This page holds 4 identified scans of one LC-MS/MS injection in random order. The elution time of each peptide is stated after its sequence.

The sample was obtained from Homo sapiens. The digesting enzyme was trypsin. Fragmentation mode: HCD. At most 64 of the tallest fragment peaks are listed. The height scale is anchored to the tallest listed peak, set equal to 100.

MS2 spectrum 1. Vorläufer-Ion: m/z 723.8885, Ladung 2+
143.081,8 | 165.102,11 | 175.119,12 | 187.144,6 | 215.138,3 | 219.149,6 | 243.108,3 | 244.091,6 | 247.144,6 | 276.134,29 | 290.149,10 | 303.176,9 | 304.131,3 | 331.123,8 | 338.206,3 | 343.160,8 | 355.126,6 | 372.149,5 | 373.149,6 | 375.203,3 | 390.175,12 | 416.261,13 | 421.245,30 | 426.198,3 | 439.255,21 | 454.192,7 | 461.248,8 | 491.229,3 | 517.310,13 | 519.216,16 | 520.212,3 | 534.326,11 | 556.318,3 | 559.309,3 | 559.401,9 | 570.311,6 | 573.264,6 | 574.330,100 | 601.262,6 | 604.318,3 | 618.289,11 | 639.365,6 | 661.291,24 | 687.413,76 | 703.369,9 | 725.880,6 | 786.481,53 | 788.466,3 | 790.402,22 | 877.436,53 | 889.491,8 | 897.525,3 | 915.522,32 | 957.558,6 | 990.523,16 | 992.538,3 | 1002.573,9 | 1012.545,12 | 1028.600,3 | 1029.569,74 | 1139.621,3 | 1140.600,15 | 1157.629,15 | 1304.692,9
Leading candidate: (carb)-VFQNEVLGTLQR
Probability correct: 99%
Peak annotations: 175.119 = y1; 303.176 = y2; 416.261 = y3; 517.310 = y4; 574.330 = y5; 687.413 = y6; 786.481 = y7; 915.522 = y8; 1029.569 = y9; 1157.629 = y10; 1304.692 = y11; 143.081 = b1; 290.149 = b2; 661.291 = b5; 556.318 = y5-H2O; 1012.545 = y9-NH3; 1139.621 = y10-H2O; 1140.600 = y10-NH3; 570.311 = y10-H2O 2+; 187.144 = internal-TL-CO; 215.138 = internal-TL; 243.108 = internal-QN; 244.091 = internal-NE; 276.134 = internal-FQ; 343.160 = internal-NEV; 372.149 = internal-QNE; 390.175 = internal-FQN; 519.216 = internal-FQNE
RT: 101.8 min

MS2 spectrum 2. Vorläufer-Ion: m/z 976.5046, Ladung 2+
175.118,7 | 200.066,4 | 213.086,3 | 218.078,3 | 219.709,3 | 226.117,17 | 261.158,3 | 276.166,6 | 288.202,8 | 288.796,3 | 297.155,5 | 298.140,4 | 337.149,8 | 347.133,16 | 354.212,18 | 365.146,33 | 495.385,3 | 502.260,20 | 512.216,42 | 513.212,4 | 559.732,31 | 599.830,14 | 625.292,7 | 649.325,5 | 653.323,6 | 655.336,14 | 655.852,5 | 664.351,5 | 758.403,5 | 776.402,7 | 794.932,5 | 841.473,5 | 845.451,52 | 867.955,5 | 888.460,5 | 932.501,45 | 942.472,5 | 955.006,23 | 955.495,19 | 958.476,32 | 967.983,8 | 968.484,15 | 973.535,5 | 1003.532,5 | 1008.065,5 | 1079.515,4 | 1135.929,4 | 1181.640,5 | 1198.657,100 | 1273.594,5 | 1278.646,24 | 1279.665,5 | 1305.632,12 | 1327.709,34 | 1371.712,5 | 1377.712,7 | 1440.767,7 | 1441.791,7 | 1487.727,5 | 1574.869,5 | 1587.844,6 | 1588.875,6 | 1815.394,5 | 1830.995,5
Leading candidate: (carb)-SSFFIEPQKPVFPETR
Probability correct: 90%
Peak annotations: 175.118 = y1; 276.166 = y2; 502.260 = y4; 649.325 = y5; 845.451 = y7; 973.535 = y8; 1198.657 = y10; 599.830 = y10 2+; 1327.709 = y11; 664.351 = y11 2+; 1440.767 = y12; 1587.844 = y13; 867.955 = y14 2+; 218.078 = b2; 365.146 = b3; 512.216 = b4; 625.292 = b5; 1181.640 = y10-NH3; 655.336 = y11-H2O 2+; 655.852 = y11-NH3 2+; 200.066 = b2-H2O; 347.133 = b3-H2O; 337.149 = a3; 967.983 = parent-NH3 2+; 226.117 = internal-PQ; 261.158 = internal-FI; 354.212 = internal-PQK; 968.484 = parent-NH3 2+ isotope
RT: 88.2 min

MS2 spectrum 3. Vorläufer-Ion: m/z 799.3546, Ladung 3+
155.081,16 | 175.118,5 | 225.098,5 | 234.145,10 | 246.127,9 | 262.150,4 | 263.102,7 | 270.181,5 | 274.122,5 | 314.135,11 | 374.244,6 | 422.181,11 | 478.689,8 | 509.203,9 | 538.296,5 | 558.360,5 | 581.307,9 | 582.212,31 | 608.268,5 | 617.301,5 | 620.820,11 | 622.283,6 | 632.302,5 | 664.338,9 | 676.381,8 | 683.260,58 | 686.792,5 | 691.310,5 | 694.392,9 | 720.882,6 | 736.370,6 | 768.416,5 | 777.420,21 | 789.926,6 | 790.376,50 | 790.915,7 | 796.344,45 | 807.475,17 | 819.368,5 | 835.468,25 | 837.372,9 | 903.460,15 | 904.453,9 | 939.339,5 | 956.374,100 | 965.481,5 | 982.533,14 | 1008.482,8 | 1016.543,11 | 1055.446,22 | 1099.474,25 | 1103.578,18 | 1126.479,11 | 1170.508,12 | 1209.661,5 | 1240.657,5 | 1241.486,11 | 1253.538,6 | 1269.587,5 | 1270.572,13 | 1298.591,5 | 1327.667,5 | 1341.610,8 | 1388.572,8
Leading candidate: (carb)-KPESFFTQFDAVC(cam)LTC(cam)C(cam)SR
Probability correct: 99%
Peak annotations: 175.118 = y1; 262.150 = y2; 422.181 = y3; 582.212 = y4; 683.260 = y5; 796.344 = y6; 956.374 = y7; 478.689 = y7 2+; 1055.446 = y8; 1126.479 = y9; 1388.572 = y11; 632.302 = b5; 1008.482 = b8; 1270.572 = b10; 1341.610 = b11; 939.339 = y7-NH3; 1253.538 = b10-NH3; 246.127 = internal-C(cam)L-CO; 263.102 = internal-FD; 274.122 = internal-C(cam)L; 314.135 = internal-PES; 608.268 = internal-PESFF
RT: 97.1 min

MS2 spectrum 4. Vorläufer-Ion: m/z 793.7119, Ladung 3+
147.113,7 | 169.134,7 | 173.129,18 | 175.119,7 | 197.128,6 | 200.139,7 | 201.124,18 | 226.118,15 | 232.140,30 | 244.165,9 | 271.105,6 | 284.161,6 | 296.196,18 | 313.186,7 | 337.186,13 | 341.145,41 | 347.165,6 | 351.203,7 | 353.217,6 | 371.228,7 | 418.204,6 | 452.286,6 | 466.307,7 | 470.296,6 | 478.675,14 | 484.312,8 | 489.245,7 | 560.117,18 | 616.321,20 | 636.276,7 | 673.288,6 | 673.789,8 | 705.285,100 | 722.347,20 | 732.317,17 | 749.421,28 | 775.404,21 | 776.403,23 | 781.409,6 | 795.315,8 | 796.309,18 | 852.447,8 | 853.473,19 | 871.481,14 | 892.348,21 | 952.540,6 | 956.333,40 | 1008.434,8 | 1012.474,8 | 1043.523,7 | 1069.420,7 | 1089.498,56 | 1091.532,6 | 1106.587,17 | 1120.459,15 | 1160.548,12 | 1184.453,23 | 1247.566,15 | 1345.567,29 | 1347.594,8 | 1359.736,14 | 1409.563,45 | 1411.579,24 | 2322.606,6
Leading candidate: LSLVAVSNSVPQDIC(cam)C(cam)M(ox)AADGR
Probability correct: 99%
Peak annotations: 175.119 = y1; 232.140 = y2; 347.165 = y3; 418.204 = y4; 489.245 = y5; 636.276 = y6; 796.309 = y7; 956.333 = y8; 478.675 = y8 2+; 1069.420 = y9; 1184.453 = y10; 1409.563 = y12; 705.285 = y12 2+; 201.124 = b2; 484.312 = b5; 871.481 = b9; 1120.459 = y10-CH4SO; 1345.567 = y12-CH4SO; 673.288 = y12-CH4SO 2+; 296.196 = b3-H2O; 466.307 = b5-H2O; 853.473 = b9-H2O; 952.540 = b10-H2O; 173.129 = a2; 169.134 = internal-VP-CO; 197.128 = internal-VP; 226.118 = internal-PQ; 284.161 = internal-SVP; 341.145 = internal-PQD; 371.228 = internal-SLVA; 673.789 = y12-CH4SO 2+ isotope
RT: 81.0 min